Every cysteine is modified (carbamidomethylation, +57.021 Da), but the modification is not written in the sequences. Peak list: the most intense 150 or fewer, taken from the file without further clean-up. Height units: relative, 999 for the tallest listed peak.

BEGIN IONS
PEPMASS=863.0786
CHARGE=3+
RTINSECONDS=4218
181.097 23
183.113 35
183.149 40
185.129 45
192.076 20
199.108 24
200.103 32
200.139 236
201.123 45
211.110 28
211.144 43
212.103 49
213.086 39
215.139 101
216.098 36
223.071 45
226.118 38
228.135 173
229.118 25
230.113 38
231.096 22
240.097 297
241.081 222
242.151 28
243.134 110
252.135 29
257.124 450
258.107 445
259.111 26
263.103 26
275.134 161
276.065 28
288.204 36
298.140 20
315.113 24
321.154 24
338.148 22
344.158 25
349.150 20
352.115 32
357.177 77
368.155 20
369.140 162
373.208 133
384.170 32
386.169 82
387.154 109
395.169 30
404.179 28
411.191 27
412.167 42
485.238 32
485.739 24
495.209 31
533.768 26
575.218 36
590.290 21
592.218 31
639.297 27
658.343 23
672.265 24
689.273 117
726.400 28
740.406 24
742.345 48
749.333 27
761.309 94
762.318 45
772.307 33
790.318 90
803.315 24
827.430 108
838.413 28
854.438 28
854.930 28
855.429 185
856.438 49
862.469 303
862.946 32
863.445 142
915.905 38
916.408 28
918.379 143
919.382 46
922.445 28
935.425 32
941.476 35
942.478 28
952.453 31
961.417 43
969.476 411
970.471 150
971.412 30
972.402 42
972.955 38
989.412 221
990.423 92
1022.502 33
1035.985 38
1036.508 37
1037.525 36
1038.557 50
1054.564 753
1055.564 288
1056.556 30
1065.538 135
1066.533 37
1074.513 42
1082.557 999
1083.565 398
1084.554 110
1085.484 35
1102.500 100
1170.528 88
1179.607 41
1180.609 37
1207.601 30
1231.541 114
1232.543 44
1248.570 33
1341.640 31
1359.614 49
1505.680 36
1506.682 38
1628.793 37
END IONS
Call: NLENIRDNLPPGCYNTQALEQQ
Confidence: highly likely
Modifications: only the fixed ones | Elemental formula: C108H171N33O39S | Theoretical neutral mass: 2586.2133 Da | Precursor mass error: +0.3 ppm | Measured neutral mass: 2586.214 Da | Order taken from the database: N1-L2, N4-R6, P11-A18
Marked peaks: 200.14 = a2; 211.11 = b2-NH3; 228.14 = b2; 252.14 = int PPG; 257.12 = y2-H2O; 258.11 = y2-NH3; 259.11 = y2-NH3 isotope; 275.13 = y2; 315.11 = int PGC; 344.16 = int NTQ; 357.18 = b3; 386.17 = y3-H2O; 387.15 = y3-NH3; 404.18 = y3; 412.17 = int PPGC; 485.24 = b8++; 485.74 = b8++ isotope; 592.22 = int PGCYN; 658.34 = b12-H2O++; 689.27 = int PPGCYN; 740.41 = b6; 838.41 = b7-NH3; 855.43 = b7; 856.44 = b7 isotope; 941.48 = a8; 942.48 = a8 isotope; 952.45 = b8-NH3; 969.48 = b8; 970.47 = b8 isotope; 1035.99 = b18++; 1054.56 = a9; 1055.56 = a9 isotope; 1065.54 = b9-NH3; 1066.53 = b9-NH3 isotope; 1082.56 = b9; 1083.57 = b9 isotope; 1179.61 = b10; 1180.61 = b10 isotope; 1505.68 = y13; 1506.68 = y13 isotope

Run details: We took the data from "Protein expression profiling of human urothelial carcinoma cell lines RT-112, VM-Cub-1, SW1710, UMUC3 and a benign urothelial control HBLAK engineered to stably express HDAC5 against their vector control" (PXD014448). Organism: Homo sapiens. Conditions of this sample: strain: HBLAK; material: cultured cells; genotype: empty vector control; health: benign urothelial; medium: CnT-Prime epithelial culture medium. Protease: trypsin. Recorded with HCD fragmentation (instrument: Q Exactive).